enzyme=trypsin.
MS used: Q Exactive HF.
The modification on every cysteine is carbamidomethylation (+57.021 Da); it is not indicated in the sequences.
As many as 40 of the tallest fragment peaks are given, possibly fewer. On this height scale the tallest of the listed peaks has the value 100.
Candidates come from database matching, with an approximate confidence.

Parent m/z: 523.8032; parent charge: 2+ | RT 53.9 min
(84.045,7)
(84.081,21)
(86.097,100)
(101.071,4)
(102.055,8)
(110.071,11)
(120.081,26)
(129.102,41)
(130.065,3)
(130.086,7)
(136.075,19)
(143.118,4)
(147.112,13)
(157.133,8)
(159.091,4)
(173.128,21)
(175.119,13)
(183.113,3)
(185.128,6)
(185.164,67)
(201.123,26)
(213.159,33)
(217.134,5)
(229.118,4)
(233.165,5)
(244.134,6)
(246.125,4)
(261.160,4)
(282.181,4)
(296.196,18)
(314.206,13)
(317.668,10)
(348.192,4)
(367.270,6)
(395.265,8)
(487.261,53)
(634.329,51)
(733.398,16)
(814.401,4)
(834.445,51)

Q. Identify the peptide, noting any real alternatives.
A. LVTVFPSAGR
Confidence in the match: confident

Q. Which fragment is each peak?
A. 86.097 [imm L/I], 185.164 [a(2)], 487.261 [y(5)], 634.329 [y(6)], 834.445 [y(8)], 213.159 [b(2)], 201.123 [int. VT], 120.081 [imm F], 173.128 [int. VT-CO], 296.196 [b(3)-H2O], 733.398 [y(7)], 175.119 [y(1)], 314.206 [b(3)], 317.668 [y(6)++], 395.265 [b(4)-H2O], 244.134 [y(5)++], 348.192 [int. TVF], 183.113 [int. VT-H2O]

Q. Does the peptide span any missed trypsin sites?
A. The peptide contains none.

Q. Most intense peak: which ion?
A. m/z 86.097 is imm L/I: the immonium ion of leucine or isoleucine.

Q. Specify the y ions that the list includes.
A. y1, y5, y6, y7 and y8.

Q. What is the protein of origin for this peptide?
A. Cleavage stimulation factor subunit 3 (A0A7M7QQU1), residues 53 to 62.